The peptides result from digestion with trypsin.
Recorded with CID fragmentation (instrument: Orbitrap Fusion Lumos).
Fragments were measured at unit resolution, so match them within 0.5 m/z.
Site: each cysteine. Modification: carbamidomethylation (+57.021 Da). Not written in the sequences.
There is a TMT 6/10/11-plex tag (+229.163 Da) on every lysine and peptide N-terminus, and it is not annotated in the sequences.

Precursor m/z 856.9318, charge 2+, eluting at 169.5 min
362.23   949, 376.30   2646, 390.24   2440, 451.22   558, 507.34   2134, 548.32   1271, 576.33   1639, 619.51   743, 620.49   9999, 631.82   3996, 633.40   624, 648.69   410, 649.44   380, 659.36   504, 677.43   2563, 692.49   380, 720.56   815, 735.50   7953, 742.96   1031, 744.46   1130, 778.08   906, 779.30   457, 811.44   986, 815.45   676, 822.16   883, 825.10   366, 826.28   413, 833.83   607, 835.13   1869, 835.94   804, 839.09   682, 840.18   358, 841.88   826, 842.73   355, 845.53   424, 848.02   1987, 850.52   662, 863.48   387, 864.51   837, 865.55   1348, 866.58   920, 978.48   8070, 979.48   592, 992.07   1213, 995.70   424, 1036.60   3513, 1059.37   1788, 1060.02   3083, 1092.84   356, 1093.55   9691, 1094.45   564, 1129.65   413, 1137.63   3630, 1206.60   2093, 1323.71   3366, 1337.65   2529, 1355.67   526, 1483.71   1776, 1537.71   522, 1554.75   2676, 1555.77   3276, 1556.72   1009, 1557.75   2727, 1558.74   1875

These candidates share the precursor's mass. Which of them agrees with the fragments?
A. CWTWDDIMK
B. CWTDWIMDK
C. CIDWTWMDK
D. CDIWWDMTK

(A)

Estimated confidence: confident
Fragment matches:
362.23 → a1
376.30 → y1
390.24 → b1
507.34 → y2
548.32 → a2
576.33 → b2
620.49 → y3
649.44 → a3
659.36 → b3-H2O
677.43 → b3
735.50 → y4
845.53 → b4-H2O
848.02 → prec-H2O++
850.52 → y5
863.48 → b4
978.48 → b5
979.48 → b5 iso1
1036.60 → y6
1093.55 → b6
1094.45 → b6 iso1
1137.63 → y7
1206.60 → b7
1323.71 → y8
1337.65 → b8